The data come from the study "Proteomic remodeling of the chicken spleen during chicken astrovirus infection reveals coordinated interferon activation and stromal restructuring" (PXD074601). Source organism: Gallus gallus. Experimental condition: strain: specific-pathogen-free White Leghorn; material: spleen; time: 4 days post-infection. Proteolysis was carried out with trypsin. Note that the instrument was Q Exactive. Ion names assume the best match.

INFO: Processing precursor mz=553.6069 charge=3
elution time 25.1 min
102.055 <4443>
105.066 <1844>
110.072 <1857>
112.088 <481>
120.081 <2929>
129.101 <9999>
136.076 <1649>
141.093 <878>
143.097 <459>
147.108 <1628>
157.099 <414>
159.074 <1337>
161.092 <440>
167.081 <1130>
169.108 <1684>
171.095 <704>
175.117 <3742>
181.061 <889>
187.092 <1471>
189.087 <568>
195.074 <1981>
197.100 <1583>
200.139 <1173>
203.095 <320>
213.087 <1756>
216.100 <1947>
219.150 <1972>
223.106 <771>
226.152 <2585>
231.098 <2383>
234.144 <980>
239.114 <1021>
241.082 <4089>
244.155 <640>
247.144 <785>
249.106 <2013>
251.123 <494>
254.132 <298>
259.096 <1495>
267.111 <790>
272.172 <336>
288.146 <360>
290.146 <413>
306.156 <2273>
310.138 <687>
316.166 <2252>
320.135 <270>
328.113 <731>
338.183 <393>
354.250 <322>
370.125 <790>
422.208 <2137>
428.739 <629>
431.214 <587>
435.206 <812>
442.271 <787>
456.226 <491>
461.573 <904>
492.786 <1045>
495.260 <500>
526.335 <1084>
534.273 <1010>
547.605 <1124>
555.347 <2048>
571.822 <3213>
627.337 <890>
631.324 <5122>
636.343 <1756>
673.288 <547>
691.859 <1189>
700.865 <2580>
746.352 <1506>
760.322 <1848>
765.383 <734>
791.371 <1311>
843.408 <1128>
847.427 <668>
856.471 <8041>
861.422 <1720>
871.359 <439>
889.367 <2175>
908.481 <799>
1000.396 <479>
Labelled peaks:
* 175.12 = y1
* 306.16 = y2
* 435.21 = y3
* 534.27 = y4
* 631.32 = y5
* 316.17 = y5++
* 856.47 = y7
* 428.74 = y7++
* 492.79 = y8++
* 571.82 = y10++
* 636.34 = y11++
* 700.87 = y12++
* 765.38 = y13++
* 259.10 = b2
* 627.34 = y11-H2O++
* 691.86 = y12-H2O++
* 241.08 = b2-H2O
* 370.13 = b3-H2O
* 102.06 = a1
* 231.10 = a2
* 547.61 = p-H2O+++
* 354.25 = int KPK
* 112.09 = R-NH3 immonium
Assignment: EEEESAKPKPVEMR (0.99)
Precursor mass error: +0.4 ppm | Explained intensity: 40% | Stretches of unproven order: S5-A6, P8-K9